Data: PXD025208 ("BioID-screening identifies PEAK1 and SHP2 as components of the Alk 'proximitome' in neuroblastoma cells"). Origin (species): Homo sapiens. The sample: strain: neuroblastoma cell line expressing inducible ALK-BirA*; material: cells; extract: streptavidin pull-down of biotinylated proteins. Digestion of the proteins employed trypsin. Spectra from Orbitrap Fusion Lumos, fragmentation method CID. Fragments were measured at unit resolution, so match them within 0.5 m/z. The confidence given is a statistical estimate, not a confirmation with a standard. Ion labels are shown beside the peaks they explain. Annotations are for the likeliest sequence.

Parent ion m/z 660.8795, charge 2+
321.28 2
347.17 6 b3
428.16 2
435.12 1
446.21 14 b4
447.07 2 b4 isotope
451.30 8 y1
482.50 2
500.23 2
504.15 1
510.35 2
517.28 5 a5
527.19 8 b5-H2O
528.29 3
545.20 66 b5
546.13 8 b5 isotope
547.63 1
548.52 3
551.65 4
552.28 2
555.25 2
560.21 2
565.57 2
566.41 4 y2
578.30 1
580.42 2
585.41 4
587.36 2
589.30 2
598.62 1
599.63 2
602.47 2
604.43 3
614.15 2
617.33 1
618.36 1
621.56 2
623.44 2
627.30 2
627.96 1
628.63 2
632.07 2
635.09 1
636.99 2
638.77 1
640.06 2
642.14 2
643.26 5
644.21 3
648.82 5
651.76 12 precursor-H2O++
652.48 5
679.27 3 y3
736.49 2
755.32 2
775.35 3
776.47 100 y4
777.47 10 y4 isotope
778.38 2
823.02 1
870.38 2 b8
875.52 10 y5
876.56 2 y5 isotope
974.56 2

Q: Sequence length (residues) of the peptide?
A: Residues: 9.

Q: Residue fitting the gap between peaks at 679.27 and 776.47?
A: Subtraction gives 97.20, which matches the residue mass of proline (P) (97.05).

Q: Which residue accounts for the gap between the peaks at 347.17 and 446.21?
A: For a gap of 99.04, the match is valine (V), with residue mass 99.07.

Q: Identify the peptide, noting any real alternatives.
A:
- SMQVVPLDK(tmtpro): confident, 99%

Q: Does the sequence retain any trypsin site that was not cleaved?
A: No, none.

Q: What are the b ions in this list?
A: b3, b4, b5 and b8.

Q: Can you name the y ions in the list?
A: y1, y2, y3, y4 and y5.

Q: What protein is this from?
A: Guanine nucleotide-binding protein-like 3 (GNL3, Q9BVP2), residues 291 to 299.